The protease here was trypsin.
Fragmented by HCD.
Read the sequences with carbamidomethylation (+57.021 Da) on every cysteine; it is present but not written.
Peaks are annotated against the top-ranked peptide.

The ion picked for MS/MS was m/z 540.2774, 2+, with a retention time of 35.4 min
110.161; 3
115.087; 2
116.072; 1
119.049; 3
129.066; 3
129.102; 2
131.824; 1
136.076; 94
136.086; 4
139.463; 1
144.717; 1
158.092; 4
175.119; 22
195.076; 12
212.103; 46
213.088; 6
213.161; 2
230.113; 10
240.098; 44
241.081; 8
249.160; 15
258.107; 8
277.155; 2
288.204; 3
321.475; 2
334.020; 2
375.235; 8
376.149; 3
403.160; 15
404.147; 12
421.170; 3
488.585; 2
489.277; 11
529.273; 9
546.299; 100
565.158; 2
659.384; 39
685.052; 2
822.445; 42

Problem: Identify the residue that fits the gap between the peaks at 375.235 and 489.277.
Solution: The residue matching the gap of 114.042 is asparagine (N), residue mass 114.043.

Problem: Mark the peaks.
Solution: 175.119 y1, 288.204 y2, 375.235 y3, 489.277 y4, 546.299 y5, 659.384 y6, 822.445 y7, 258.107 b2, 421.170 b3, 158.092 y1-NH3, 529.273 y5-NH3, 240.098 b2-H2O, 241.081 b2-NH3, 403.160 b3-H2O, 404.147 b3-NH3, 230.113 a2, 249.160 int YL-CO, 277.155 int YL, 136.076 imm. Y

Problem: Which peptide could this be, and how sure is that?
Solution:
- QEYLGNSLR (prob. 0.99)